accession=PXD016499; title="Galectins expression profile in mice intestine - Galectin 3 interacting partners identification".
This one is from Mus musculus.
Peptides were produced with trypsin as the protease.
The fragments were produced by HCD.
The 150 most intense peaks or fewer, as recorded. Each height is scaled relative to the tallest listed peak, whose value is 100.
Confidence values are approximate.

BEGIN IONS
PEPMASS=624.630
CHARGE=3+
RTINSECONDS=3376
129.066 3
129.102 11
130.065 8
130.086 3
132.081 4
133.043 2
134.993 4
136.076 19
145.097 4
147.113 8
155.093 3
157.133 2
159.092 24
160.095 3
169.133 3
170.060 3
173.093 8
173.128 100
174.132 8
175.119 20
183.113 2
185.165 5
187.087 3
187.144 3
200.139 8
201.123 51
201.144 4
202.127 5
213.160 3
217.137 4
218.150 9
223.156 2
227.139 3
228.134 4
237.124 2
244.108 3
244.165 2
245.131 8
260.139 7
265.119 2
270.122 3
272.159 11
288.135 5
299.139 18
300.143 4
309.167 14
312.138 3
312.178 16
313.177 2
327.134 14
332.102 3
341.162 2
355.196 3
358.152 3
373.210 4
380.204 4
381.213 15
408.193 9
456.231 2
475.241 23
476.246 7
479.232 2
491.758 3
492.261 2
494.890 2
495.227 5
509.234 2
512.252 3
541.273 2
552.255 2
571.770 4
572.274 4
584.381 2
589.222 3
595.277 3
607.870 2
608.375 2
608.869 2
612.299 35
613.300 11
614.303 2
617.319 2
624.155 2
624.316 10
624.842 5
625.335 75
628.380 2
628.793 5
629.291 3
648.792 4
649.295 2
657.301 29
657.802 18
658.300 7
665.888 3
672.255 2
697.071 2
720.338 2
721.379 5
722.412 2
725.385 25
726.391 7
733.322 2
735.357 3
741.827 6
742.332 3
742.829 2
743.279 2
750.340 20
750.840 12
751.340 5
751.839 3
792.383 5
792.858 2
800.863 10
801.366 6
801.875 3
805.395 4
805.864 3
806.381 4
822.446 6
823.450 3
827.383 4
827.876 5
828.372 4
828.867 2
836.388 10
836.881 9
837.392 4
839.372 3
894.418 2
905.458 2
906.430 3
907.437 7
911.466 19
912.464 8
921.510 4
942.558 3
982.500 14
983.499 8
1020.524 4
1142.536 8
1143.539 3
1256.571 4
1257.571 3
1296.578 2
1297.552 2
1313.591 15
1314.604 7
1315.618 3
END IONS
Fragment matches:
175.119	y_1 +R
312.178	y_2 +H
475.241	y_3 +Y
612.299	y_4 +H
725.385	y_5 +L
911.466	y_6 +W
456.231	y_6++
982.500	y_7 +A
491.758	y_7++
1142.536	y_8 +C[Carbamidomethyl]
571.770	y_8++
1256.571	y_9 +N
628.793	y_9++
1313.591	y_10 +G
657.301	y_10++
750.340	y_11++ +W
800.863	y_12++ +T
836.388	y_13++ +A
201.123	b_2 +SL
272.159	b_3 +A
373.210	b_4 +T
595.277	y_4-NH3
1296.578	y_10-NH3
648.792	y_10-NH3++
741.827	y_11-NH3++
827.383	y_13-H2O++
827.876	y_13-NH3++
183.113	b_2-H2O
355.196	b_4-H2O
541.273	b_5-H2O
173.128	a_2
244.165	a_3
145.097	int(AT-CO)
173.093	int(AT)
244.108	int(WG)
260.139	int(TW-CO)
270.122	int(TW-H2O)
288.135	int(TW)
332.102	int(GNC[Carbamidomethyl])
358.152	int(WGN)
133.043	imm. C(cam)
136.076	imm. Y
159.092	imm. W
160.095	imm. W iso1
174.132	a_2 iso1
202.127	b_2 iso1
476.246	y_3 iso1
492.261	y_7++ iso1
572.274	y_8++ iso1
613.300	y_4 iso1
614.303	y_4 iso2
629.291	y_9++ iso1
649.295	y_10-NH3++ iso1
657.802	y_10++ iso1
658.300	y_10++ iso2
726.391	y_5 iso1
742.332	y_11-NH3++ iso1
742.829	y_11-NH3++ iso2
750.840	y_11++ iso1
751.340	y_11++ iso2
751.839	y_11++ iso3
801.366	y_12++ iso1
801.875	y_12++ iso2
828.372	y_13-NH3++ iso1
828.867	y_13-NH3++ iso2
912.464	y_6 iso1
983.499	y_7 iso1
1143.539	y_8 iso1
1257.571	y_9 iso1
1314.604	y_10 iso1
1315.618	y_10 iso2
Call: SLATWGNC[Carbamidomethyl]AWLHYHR
Probability: 99%
Modified residues: carbamidomethylation on C8
Formula: C85H118N26O21S
Monoisotopic mass: 1870.8686 Da
Intensity explained: 63%
Backbone bonds with an ion: 13 of 14
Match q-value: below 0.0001